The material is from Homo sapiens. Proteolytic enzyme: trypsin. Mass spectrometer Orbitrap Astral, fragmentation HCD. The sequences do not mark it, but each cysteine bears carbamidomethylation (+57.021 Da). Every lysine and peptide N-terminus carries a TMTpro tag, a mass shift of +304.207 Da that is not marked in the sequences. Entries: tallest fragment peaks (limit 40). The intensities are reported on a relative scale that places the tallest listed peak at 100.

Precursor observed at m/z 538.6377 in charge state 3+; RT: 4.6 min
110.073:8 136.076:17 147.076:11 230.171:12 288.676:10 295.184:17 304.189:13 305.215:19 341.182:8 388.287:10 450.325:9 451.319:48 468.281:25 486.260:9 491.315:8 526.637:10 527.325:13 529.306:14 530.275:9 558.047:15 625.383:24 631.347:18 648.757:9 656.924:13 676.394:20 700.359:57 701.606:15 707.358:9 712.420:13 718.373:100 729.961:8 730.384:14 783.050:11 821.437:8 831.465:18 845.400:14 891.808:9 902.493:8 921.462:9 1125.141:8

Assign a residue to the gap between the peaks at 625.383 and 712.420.
With a residue mass of 87.032, serine (S) matches the gap of 87.037.

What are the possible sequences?
YYSIASSSK
Estimated confidence: 0.99

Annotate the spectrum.
Y immonium 136.076, y3-H2O²⁺ 304.189, intact tag 305.215, y1 451.319, b1 468.281, y3 625.383, b2 631.347, b3-H2O 700.359, y4 712.420, b3 718.373, b4 831.465, b5 902.493

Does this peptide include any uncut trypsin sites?
None.